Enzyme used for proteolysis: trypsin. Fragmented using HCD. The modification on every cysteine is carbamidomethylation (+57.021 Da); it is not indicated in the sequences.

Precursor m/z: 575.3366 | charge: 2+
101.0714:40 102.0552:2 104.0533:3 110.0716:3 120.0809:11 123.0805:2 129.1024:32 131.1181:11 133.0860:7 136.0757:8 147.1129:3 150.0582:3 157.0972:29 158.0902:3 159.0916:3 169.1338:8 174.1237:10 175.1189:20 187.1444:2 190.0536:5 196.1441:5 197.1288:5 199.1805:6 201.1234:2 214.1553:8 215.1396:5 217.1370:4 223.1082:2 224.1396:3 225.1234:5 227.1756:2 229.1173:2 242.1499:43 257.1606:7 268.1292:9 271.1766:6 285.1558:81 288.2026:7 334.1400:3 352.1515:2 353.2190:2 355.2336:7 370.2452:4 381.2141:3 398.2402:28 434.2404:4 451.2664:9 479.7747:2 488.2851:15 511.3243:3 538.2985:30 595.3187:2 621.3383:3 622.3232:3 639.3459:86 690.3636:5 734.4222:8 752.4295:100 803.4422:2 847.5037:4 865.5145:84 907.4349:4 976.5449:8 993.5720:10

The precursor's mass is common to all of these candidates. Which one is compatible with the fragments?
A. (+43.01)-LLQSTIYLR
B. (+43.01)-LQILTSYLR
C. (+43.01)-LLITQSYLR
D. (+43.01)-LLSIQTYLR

Best fit: B

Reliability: high, 99%
Assignments: 101.0714 imm Q, 129.1024 a1, 136.0757 imm Y, 157.0972 b1, 158.0902 y1-NH3, 175.1189 y1, 187.1444 internal LT-CO, 197.1288 internal LT-H2O, 199.1805 internal IL-CO, 214.1553 internal QI-CO, 215.1396 internal LT, 227.1756 internal IL, 242.1499 internal QI, 257.1606 a2, 268.1292 b2-NH3, 271.1766 y2-NH3, 285.1558 b2, 288.2026 y2, 334.1400 internal TSY-H2O, 352.1515 internal TSY, 355.2336 internal QIL, 370.2452 a3, 381.2141 b3-NH3, 398.2402 b3, 434.2404 y3-NH3, 451.2664 y3, 488.2851 y8-H2O²⁺, 511.3243 b4, 538.2985 y4, 621.3383 y5-H2O, 622.3232 y5-NH3, 639.3459 y5, 734.4222 y6-H2O, 752.4295 y6, 847.5037 y7-H2O, 865.5145 y7, 976.5449 y8-NH3, 993.5720 y8